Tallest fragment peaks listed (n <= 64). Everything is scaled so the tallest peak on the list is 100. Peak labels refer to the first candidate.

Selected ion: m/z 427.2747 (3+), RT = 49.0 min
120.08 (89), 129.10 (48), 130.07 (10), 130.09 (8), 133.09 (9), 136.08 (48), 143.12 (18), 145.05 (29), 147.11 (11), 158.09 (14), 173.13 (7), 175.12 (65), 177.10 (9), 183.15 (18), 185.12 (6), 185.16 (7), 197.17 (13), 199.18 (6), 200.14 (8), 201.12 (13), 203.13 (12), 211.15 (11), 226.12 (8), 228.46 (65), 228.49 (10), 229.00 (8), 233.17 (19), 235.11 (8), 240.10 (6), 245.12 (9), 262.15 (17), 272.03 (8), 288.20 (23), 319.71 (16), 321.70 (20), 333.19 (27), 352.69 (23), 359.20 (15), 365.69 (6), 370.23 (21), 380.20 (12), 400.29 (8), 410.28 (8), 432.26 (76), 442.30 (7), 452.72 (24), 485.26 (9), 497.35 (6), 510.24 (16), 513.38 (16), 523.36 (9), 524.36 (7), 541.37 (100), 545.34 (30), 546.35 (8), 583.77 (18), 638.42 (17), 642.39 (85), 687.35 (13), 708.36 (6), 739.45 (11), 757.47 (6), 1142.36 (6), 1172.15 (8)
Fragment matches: 175.12 = y1 +R, 262.15 = y2 +S, 333.19 = y3 +A, 432.26 = y4 +V, 545.34 = y5 +I, 642.39 = y6 +P, 321.70 = y6(2+), 739.45 = y7 +P, 370.23 = y7(2+), 541.37 = b5, 638.42 = b6 +P, 319.71 = b6(2+), 158.09 = y1-NH3, 245.12 = y2-NH3, 410.28 = b4-H2O, 523.36 = b5-H2O, 513.38 = a5, 173.13 = internal TV-CO, 183.15 = internal LP-CO, 201.12 = internal TV, 211.15 = internal LP
Best match: KTVVLPPIVASR, 0.99
Formula: C59H106N16O15
Calculated monoisotopic mass: 1278.8024 Da
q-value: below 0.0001
Measured neutral mass: 1278.802 Da

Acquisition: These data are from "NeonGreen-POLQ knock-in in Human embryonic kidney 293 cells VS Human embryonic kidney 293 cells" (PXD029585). This one is from Homo sapiens. Conditions of this sample: strain: HEK-293T; material: nuclear extract; extract: mNeonGreen-Trap immunoprecipitation. The sample was digested using trypsin. Instrument = Orbitrap Exploris 480; fragmentation = HCD.